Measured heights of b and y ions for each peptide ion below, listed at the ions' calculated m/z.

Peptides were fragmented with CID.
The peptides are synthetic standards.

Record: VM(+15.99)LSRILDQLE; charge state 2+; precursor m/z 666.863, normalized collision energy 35
247.111(0.04) [b2+]
261.145(0.21) [y2+]
358.710(0.03) [b6++]
360.195(0.04) [b3+]
389.203(0.10) [y3+]
415.252(0.03) [b7++]
443.753(0.03) [y7++]
447.227(0.02) [b4+]
472.765(0.10) [b8++]
487.269(0.18) [y8++]
504.230(0.33) [y4+]
536.795(0.89) [b9++]
543.811(0.28) [y9++]
593.337(1.00) [b10++]
603.328(0.14) [b5+]
617.314(0.15) [y5+]
716.412(0.18) [b6+]
730.398(0.09) [y6+]
829.496(0.90) [b7+]
886.499(0.04) [y7+]
944.523(0.35) [b8+]
973.531(0.12) [y8+]
1072.582(0.54) [b9+]
1086.615(0.21) [y9+]
1185.666(0.10) [b10+]

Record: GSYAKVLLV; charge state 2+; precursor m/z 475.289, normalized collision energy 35
145.061(0.01) [b2+]
231.170(0.30) [y2+]
308.124(0.04) [b3+]
344.254(0.05) [y3+]
379.161(0.13) [b4+]
403.263(0.44) [y7++]
416.750(0.59) [b8++]
443.323(0.05) [y4+]
446.779(0.03) [y8++]
507.256(0.06) [b5+]
571.418(0.15) [y5+]
606.325(0.08) [b6+]
642.455(0.20) [y6+]
719.409(0.48) [b7+]
805.518(0.12) [y7+]
832.493(1.00) [b8+]

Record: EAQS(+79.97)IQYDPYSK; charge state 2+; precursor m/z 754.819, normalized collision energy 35
234.145(0.05) [y2+]
329.146(0.04) [b3+]
386.679(0.02) [y6++]
397.208(0.05) [y3+]
494.261(1.00) [y4+]
496.144(0.04) [b4+]
590.750(0.10) [y9++]
609.288(0.53) [y5+]
654.779(0.20) [y10++]
690.298(0.13) [y11++]
737.287(0.69) [b6+]
772.351(0.44) [y6+]
900.410(0.86) [y7+]
1013.494(0.07) [y8+]
1015.377(0.19) [b8+]
1180.492(0.09) [y9+]
1362.525(0.02) [b11+]

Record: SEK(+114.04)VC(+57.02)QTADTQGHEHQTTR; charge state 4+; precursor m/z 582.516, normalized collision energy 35
189.111(0.05) [y3++]
217.082(0.10) [b2+]
279.648(0.01) [b4++]
359.663(0.05) [b5++]
377.214(0.03) [y3+]
398.859(0.07) [y10+++]
423.692(0.04) [b6++]
437.201(0.05) [y11+++]
454.720(0.04) [y7++]
459.220(0.14) [b3+]
460.880(0.11) [y12+++]
474.216(0.09) [b7++]
483.231(0.10) [y8++]
494.562(0.11) [y13+++]
505.273(0.05) [y4+]
509.735(0.08) [b8++]
519.563(0.05) [b13+++]
537.249(0.08) [y14+++]
547.260(0.07) [y9++]
558.288(0.23) [b4+]
562.578(0.05) [b14+++]
567.248(0.09) [b9++]
590.592(0.06) [y15+++]
597.784(0.30) [y10++]
608.264(0.04) [b15+++]
617.772(0.23) [b10++]
623.615(0.24) [y16+++]
642.332(0.04) [y5+]
650.950(0.03) [b16+++]
655.298(0.71) [y11++]
681.801(0.11) [b11++]
690.816(0.77) [y12++]
704.328(1.00) [y17+++]
718.319(0.06) [b5+]
741.340(0.83) [y13++]
747.342(0.03) [y18+++]
771.374(0.03) [y6+]
805.369(0.14) [y14++]
846.377(0.05) [b6+]
885.385(0.03) [y15++]
911.892(0.02) [b15++]
947.425(0.01) [b7+]

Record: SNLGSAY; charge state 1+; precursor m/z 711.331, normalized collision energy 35
253.118(0.02) [y2+]
315.166(0.04) [b3+]
340.150(0.02) [y3+]
372.188(0.07) [b4+]
397.172(0.11) [y4+]
459.220(0.30) [b5+]
510.256(0.49) [y5+]
530.257(1.00) [b6+]
624.299(0.01) [y6+]